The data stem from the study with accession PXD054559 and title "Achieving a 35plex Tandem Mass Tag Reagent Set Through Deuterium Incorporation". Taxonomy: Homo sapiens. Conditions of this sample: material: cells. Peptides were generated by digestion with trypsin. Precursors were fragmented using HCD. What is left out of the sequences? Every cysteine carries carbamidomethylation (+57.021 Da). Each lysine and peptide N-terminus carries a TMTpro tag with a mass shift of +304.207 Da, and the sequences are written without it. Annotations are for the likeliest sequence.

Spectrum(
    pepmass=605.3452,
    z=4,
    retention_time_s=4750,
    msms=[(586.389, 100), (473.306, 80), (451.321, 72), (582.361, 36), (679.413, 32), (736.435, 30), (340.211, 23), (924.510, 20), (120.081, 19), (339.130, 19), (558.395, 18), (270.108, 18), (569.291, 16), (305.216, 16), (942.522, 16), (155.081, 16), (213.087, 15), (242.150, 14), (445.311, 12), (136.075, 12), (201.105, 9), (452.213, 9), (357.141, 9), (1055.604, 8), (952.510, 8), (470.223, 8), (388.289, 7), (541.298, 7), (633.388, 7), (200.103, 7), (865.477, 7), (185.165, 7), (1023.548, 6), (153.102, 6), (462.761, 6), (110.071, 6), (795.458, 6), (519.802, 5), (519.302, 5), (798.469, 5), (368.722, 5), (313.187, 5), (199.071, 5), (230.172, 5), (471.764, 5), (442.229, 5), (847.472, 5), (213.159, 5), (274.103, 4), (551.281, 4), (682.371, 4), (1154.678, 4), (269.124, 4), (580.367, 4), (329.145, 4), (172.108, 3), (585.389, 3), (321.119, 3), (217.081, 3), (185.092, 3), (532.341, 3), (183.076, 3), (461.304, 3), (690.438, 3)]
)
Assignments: 451.321 y1 +K | 582.361 y2 +M | 679.413 y3 +P | 340.211 y3(2+) | 736.435 y4 +G | 368.722 y4(2+) | 865.477 y5 +E | 952.510 y6 +S | 1023.548 y7 +A | 473.306 b2 +PA | 586.389 b3 +L | 798.469 b5 +PD | 942.522 b7 +GS | 1055.604 b8 +L | 1154.678 b9 +V | 847.472 y5-H2O | 924.510 b7-H2O | 445.311 a2 | 558.395 a3 | 155.081 GP internal | 172.108 QA-CO internal | 185.092 PD-CO internal | 185.165 LV-CO internal | 199.071 SE-H2O internal | 200.103 QA internal | 213.087 PD internal | 213.159 LV internal | 217.081 SE internal | 242.150 IQ internal | 270.108 PDG internal | 274.103 SEG internal | 313.187 IQA internal | 357.141 PDGS internal | 470.223 PDGSL internal | 569.291 PDGSLV internal | 305.216 intact tag
Peptide matches:
- PALPDGSLVIQASEGPMK, firm, 99%
PTMs: only the fixed ones | Calculated mass: 2417.3485 Da | Mass error: +1.3 ppm | Explained intensity: 78% | Bonds covered: 13 of 17 | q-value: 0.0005 | Taxon: Homo sapiens